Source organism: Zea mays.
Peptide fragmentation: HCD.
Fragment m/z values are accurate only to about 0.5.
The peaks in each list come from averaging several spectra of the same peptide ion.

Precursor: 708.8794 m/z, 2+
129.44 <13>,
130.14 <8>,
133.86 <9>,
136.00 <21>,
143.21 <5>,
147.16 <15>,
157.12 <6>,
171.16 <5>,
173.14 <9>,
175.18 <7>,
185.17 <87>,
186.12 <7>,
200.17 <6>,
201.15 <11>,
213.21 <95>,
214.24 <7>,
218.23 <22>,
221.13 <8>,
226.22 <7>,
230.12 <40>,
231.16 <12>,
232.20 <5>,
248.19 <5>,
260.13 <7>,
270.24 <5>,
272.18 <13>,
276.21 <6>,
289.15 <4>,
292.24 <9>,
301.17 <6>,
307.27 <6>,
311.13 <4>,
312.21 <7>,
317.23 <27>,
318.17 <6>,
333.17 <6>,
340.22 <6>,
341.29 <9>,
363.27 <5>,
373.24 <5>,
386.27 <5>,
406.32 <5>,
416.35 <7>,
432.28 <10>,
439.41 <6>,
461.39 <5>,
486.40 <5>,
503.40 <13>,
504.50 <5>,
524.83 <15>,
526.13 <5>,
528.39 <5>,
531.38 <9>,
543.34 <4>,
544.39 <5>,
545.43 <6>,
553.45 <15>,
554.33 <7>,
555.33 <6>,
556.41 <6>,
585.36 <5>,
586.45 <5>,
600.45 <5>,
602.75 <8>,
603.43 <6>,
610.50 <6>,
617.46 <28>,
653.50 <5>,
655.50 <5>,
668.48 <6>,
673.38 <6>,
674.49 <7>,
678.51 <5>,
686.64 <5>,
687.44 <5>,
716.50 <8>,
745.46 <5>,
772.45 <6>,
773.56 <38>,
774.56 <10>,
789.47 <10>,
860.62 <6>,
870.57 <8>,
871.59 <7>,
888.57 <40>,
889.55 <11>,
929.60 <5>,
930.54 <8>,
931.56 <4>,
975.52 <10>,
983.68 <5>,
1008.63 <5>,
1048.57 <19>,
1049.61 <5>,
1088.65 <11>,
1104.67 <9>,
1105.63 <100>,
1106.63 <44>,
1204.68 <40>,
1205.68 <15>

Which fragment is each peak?
147.16	y1 +K
218.23	y2 +A
317.23	y3 +V
416.35	y4 +V
503.40	y5 +S
617.46	y6 +N
716.50	y7 +V
773.56	y8 +G
888.57	y9 +D
1048.57	y10 +C(cam)
524.83	y10^2+
1105.63	y11 +G
553.45	y11^2+
1204.68	y12 +V
213.21	b2 +VL
312.21	b3 +V
130.14	y1-NH3
200.17	y2-H2O
201.15	y2-NH3
486.40	y5-NH3
600.45	y6-NH3
870.57	y9-H2O
1088.65	y11-NH3
185.17	a2
341.29	a4
673.38	a7
772.45	a8
504.50	y5 13C
774.56	y8 13C
889.55	y9 13C
1049.61	y10 13C
1106.63	y11 13C
1205.68	y12 13C

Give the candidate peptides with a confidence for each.
  VLVGC(cam)DGVNSVVAK (confidence 0.99)

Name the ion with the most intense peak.
Peak at m/z 1105.63, assigned y11: the last 11 residues (GCDGVNSVVAK), charge 1+.

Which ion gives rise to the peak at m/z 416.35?
Ion y4 is the peak at m/z 416.35: the last 4 residues (VVAK), charge 1+.

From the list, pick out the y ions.
y1, y2, y3, y4, y5, y6, y7, y8, y9, y10, y11 and y12.

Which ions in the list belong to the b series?
b2 and b3.